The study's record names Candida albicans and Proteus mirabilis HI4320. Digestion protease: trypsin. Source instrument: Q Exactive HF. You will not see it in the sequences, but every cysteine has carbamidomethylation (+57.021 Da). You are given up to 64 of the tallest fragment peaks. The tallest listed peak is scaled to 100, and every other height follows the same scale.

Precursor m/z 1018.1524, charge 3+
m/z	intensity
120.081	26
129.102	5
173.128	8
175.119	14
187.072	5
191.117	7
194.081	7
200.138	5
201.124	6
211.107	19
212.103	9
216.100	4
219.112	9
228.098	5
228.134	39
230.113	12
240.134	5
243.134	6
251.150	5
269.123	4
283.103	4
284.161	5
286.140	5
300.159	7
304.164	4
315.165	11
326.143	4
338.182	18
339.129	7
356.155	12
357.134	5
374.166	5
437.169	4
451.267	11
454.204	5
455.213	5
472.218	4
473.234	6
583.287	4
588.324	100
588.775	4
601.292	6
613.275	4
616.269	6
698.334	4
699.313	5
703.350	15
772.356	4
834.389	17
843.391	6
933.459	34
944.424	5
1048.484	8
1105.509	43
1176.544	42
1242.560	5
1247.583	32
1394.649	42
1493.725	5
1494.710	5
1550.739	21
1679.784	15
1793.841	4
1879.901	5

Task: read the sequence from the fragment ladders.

The neutral mass calculated from the precursor m/z 1018.1524 and charge 3+ is 3051.435 Da.

Stepping through the y ions from the C-terminus, beginning from water plus a proton (19.018):
y1 175.119: +156.101 = R
y2 338.182: +163.063 = Y
y3 451.267: +113.085 = L/I
y4 588.324: +137.057 = H
y5 703.350: +115.026 = D
y6 834.389: +131.039 = M
y7 933.459: +99.070 = V
y8 1048.484: +115.025 = D
y9 1105.509: +57.025 = G
y10 1176.544: +71.035 = A
y11 1247.583: +71.039 = A
y12 1394.649: +147.066 = F
y13 1493.725: +99.076 = V
y14 1550.739: +57.014 = G
y15 1679.784: +129.045 = E
y17 1879.901: +200.117 = a gap consistent with L/I + S, or T + V
From the last y ion to the intact peptide (MH+): 1172.54 = a gap, left open

b series from the N-terminal end, starting value H+ (1.007):
b2 228.134: +227.127 = a gap consistent with A + R, or L/I + N, or Q + V
b3 315.165: +87.031 = S
b5 473.234: +158.069 = a gap consistent with A + S, or G + T
b6 601.292: +128.058 = Q
b8 772.356: +171.064 = a gap consistent with G + N
b9 843.391: +71.035 = A

The complement of y 1879.901 lies 330.16 from b 843.391: a gap, left open

The steps fix [227.127 Da]S[158.069 Da]Q[171.064 Da]A[330.16 Da][200.117 Da]EGVFAAGDVMDHLYR, where a mass stands for residues that they leave open. I and L are not distinguished.

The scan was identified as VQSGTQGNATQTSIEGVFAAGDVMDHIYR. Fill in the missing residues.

- VQ: calculated 227.127, observed 227.127
- GT: calculated 158.069, observed 158.069
- GN: calculated 171.064, observed 171.064
- TQT: calculated 330.154, observed 330.16
- SI: calculated 200.116, observed 200.117
Whole peptide: calculated 3051.436 Da, measured 3051.435.

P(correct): 0.99
Marked peaks:
y4 588.324
y9 1105.509
y12 1394.649
y10 1176.544
b2 228.134
y7 933.459
y11 1247.583
imm. F 120.081
y14 1550.739
b2-NH3 211.107
y2 338.182
y6 834.389
y5 703.350
y15 1679.784
y1 175.119
internal TQ 230.113
y3 451.267
b3 315.165
internal FA 219.112
internal TQ-H2O 212.103
y8 1048.484
internal SI-CO 173.128
internal FA-CO 191.117
internal SI 201.124
b9 843.391
internal IE 243.134
b6 601.292
b5 473.234
y17 1879.901
y13 1493.725
internal EGV 286.140
internal HI 251.150
internal EG 187.072
internal QSGT 374.166
b13-H2O 1242.560
a2 200.138
b6-H2O 583.287
internal GVF 304.164
b8 772.356
internal QS 216.100
y10(2+) 588.775